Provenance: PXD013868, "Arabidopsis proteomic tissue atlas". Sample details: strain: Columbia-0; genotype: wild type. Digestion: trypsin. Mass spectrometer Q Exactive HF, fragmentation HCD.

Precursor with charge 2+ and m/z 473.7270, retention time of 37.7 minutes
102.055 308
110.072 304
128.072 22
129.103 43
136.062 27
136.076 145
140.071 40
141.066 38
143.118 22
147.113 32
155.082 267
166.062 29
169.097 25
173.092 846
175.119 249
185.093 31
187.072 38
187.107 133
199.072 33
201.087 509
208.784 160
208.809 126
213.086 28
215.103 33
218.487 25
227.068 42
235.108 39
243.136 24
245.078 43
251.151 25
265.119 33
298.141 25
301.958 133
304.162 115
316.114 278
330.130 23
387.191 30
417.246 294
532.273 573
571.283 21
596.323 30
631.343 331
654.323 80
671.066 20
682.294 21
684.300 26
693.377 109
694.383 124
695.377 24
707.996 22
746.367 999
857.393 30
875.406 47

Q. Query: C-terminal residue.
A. Arginine, i.e. R.

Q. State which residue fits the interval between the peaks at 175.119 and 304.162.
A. The interval measures 129.043 and matches glutamate (E), residue mass 129.043.

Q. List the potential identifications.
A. AEDVDLER
Reliability: high, 99%

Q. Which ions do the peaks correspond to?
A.
175.119 y1
304.162 y2
417.246 y3
532.273 y4
631.343 y5
746.367 y6
875.406 y7
201.087 b2
316.114 b3
857.393 y7-18
173.092 a2
187.107 internal-DV-28
215.103 internal-DV
227.068 internal-ED-18
243.136 internal-LE
245.078 internal-ED
330.130 internal-DVD
102.055 imm(E)

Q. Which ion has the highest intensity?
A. That peak, m/z 746.367, is y6: the last 6 residues (DVDLER), charge 1+.

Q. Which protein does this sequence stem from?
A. Cell division control protein 48 homolog A (CDC48A, P54609), residues 394 to 401; it is shared, with other genes numbering 7.

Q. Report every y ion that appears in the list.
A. y1, y2, y3, y4, y5, y6 and y7.